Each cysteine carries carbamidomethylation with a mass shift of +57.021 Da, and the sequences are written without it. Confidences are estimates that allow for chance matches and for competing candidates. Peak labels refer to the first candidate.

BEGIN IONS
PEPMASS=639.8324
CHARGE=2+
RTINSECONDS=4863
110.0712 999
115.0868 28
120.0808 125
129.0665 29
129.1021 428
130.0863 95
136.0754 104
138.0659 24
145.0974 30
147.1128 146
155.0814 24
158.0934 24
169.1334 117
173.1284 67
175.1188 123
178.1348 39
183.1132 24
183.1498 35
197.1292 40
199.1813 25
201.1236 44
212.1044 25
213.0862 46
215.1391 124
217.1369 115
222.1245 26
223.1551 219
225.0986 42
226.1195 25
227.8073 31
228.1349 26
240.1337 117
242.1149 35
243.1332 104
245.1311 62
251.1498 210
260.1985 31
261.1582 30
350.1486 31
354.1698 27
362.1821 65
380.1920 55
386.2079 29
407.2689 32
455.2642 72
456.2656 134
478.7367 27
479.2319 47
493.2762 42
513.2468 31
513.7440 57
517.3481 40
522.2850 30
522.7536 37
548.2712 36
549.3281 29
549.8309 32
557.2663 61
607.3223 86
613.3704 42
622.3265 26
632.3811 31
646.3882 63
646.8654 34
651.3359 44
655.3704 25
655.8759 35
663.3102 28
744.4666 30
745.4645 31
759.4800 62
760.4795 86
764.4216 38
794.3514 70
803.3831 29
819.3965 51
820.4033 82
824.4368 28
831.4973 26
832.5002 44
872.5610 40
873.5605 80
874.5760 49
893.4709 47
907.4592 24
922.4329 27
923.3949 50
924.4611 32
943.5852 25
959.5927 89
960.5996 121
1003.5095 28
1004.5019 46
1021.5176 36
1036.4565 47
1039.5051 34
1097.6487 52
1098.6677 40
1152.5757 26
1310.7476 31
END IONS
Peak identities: immonium F 120.08 | y1-H2O 129.10 | y1-NH3 130.09 | y1 147.11 | b2-H2O 240.13 | y2 260.20 | b3 386.21 | y3 407.27 | y4 522.29 | y5 651.34 | y6 764.42 | y7 893.47 | y8-H2O 1003.51 | y8-NH3 1004.50 | y8 1021.52
Likeliest peptide: EKQELEDFLK
Confidence: very likely
Other possibilities: none in contention
Elemental formula: C57H91N13O20
Calculated monoisotopic mass: 1277.6503 Da
Bonds covered: 8 of 9
Observed mass: 1277.650 Da
Order not fixed by the main ion series: E1-K2

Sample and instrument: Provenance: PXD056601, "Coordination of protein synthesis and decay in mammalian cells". organism=Mus musculus. The protease here was trypsin. Acquisition: HCD on Orbitrap Exploris 480.